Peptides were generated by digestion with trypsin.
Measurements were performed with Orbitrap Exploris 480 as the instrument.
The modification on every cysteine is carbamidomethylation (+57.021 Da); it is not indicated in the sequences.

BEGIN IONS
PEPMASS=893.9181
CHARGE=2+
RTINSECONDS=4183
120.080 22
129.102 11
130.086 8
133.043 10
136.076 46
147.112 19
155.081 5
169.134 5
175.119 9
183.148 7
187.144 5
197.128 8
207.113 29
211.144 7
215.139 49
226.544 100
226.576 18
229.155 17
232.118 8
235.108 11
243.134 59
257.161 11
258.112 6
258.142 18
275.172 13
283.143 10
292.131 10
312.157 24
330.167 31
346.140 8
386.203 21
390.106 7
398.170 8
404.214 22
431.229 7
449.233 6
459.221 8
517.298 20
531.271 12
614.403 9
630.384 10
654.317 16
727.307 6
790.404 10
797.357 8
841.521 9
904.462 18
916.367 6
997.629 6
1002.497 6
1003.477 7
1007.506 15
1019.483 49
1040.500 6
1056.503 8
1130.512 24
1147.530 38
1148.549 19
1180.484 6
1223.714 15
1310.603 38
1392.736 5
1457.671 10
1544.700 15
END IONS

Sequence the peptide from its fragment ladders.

Precursor m/z = 893.9181, charge = 2+, neutral mass = 1785.822 Da.

Series: y; read from: C-terminus; start: water plus a proton (19.018):
y1 147.112: +128.094 = K
y2 275.172: +128.060 = Q
y3 404.214: +129.042 = E
y4 517.298: +113.084 = L/I
y5 630.384: +113.086 = L/I
y6 790.404: +160.020 = C(+57.02)
y7 904.462: +114.058 = N
y8 1019.483: +115.021 = D
y9 1147.530: +128.047 = Q
y10 1310.603: +163.073 = Y
y11 1457.671: +147.068 = F
y12 1544.700: +87.029 = S
Beyond the last y ion, up to the whole peptide (MH+): 242.13 = possibly E + L/I, or K + N

b ladder from the N-terminus, baseline proton = 1.007:
b2 243.134: +242.127 = possibly E + L/I, or K + N
b3 330.167: +87.033 = S

Putting the steps together: [gap 242.127]SFYQDNCLLEQK. This is not a full sequence. Mass does not tell L from I, so L stands for either.

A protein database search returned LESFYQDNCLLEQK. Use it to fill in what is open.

242.127: LE, 242.127 by calculation
Its calculated mass is 1785.824 Da, and the precursor gives 1785.822.

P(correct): 0.99
Matched peaks:
mz,ion
120.080,immonium F
129.102,y1-H2O
130.086,y1-NH3
133.043,immonium C(cam)
136.076,immonium Y
147.112,y1
207.113,int SF-CO
215.139,a2
235.108,int SF
243.134,b2
257.161,y2-H2O
258.142,y2-NH3
275.172,y2
292.131,int YQ
312.157,b3-H2O
330.167,b3
386.203,y3-H2O
390.106,int DNC
398.170,int SFY
404.214,y3
459.221,b4-H2O
517.298,y4
630.384,y5
790.404,y6
904.462,y7
1019.483,y8
1130.512,y9-NH3
1147.530,y9
1310.603,y10
1457.671,y11
1544.700,y12